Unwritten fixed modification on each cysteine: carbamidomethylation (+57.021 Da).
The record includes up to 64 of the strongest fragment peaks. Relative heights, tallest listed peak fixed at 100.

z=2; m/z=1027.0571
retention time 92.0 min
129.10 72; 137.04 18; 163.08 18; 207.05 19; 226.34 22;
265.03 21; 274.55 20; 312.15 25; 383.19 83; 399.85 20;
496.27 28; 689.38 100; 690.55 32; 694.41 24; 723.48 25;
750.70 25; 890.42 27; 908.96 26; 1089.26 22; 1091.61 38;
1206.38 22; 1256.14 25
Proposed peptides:
1. (pyro)-QSLALLAQDTAGVIPSSTAVK (low, 60%)
Precursor neutral mass: 2052.100 Da
Peak assignments:
* 129.10 = y1-H2O
* 312.15 = b3
* 383.19 = b4
* 496.27 = b5
* 689.38 = y7

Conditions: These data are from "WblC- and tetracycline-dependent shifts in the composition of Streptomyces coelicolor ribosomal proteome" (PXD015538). Sample source (organism): Streptomyces coelicolor A3(2). Conditions of this sample: strain: A3(2); material: 70S ribosome fraction; genotype: wblC deletion mutant; treatment: tetracycline; dose: 0.25 µg/ml; time: 2 h. Proteolysis: trypsin. Precursors were fragmented using HCD; instrument: Q Exactive.